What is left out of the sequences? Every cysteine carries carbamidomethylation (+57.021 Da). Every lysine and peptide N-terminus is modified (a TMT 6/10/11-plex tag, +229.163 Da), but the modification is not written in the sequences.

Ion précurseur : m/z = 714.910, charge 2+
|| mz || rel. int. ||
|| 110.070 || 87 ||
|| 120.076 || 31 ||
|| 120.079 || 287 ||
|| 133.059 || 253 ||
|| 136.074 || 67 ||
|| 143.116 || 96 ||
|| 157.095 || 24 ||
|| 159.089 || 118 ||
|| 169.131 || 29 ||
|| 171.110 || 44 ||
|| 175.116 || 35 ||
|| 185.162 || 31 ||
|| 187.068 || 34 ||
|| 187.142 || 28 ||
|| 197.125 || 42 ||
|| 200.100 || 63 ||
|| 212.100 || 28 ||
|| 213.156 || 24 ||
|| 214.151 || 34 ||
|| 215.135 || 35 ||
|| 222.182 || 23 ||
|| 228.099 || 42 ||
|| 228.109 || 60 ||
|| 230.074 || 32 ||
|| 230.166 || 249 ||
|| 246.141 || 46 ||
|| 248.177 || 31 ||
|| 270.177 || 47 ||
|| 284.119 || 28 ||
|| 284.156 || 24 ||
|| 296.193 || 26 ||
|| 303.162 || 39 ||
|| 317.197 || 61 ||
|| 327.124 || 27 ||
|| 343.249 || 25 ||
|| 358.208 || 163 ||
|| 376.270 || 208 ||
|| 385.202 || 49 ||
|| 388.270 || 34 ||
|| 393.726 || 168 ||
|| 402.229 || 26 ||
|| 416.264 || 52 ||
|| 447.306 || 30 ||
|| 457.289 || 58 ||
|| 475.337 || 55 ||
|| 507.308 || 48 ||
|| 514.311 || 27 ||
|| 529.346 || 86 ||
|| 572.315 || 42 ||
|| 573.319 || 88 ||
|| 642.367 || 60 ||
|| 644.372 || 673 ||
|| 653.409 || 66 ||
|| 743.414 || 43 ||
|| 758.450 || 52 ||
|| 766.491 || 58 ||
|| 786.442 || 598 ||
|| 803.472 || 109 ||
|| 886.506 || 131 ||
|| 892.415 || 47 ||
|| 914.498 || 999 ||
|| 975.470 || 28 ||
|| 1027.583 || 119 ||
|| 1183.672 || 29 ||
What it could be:
  SVLDAAQIVGLN - firm
Mods: only the fixed ones | Calculated mass: 1427.8187 Da | Matched intensity: 61% | Bonds covered: 10 of 11 | Protein match: Heat shock protein 105 kDa (Hsph1, Q61699) | Species: Mus musculus | Measured neutral mass: 1427.805 Da | Order not shown by the fragments: none
Peaks accounted for: y1 133.059 | y2 246.141 | y3 303.162 | y4 402.229 | b1 317.197 | b2 416.264 | b3 529.346 | b4 644.372 | b6 786.442 | b7 914.498 | b8 1027.583 | b10 1183.672 | y4-NH3 385.202 | a2 388.270 | a6 758.450 | a7 886.506 | internal GL-CO 143.116 | internal VG 157.095 | internal GL 171.110 | internal VL-CO 185.162 | internal DA 187.068 | internal AQ 200.100 | internal VL 213.156 | internal IVG 270.177 | cleaved tag 230.166

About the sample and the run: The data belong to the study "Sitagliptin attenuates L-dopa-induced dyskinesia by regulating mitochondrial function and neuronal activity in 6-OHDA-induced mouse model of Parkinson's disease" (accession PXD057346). Sample origin: Mus musculus. The sample: run type: fraction series; material: striatum; mixed conditions: vehicle + L-dopa and sitagliptin + L-dopa; fraction: fraction 09. Proteolysis was carried out with trypsin. The spectra come from Orbitrap Exploris 240, and fragmentation was by HCD.